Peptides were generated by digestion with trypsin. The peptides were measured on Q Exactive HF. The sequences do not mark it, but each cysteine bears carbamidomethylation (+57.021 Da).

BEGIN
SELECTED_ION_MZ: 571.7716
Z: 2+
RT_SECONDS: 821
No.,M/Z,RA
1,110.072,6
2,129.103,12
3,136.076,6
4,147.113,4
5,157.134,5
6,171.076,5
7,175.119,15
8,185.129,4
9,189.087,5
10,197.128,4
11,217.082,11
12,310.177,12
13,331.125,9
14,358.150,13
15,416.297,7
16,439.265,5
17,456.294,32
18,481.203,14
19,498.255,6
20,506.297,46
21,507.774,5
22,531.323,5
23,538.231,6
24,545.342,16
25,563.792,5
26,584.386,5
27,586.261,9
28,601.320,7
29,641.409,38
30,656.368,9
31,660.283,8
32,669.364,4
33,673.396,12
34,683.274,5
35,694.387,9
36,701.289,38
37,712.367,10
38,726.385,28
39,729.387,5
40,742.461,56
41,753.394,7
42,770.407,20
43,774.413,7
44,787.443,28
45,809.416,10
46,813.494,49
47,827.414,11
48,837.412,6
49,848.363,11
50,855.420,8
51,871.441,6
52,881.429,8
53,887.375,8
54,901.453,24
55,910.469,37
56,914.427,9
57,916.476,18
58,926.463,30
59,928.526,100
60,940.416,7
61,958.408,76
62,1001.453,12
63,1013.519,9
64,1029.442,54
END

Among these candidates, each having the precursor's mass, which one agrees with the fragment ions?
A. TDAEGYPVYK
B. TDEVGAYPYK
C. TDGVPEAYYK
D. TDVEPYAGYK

Candidate A.

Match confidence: high, 99%
Labelled peaks: 129.103: y(1)-H2O | 136.076: immonium Y | 147.113: y(1) | 189.087: a(2) | 217.082: b(2) | 310.177: y(2) | 506.297: y(4) | 669.364: y(5) | 726.385: y(6) | 837.412: y(7)-H2O | 855.420: y(7) | 926.463: y(8)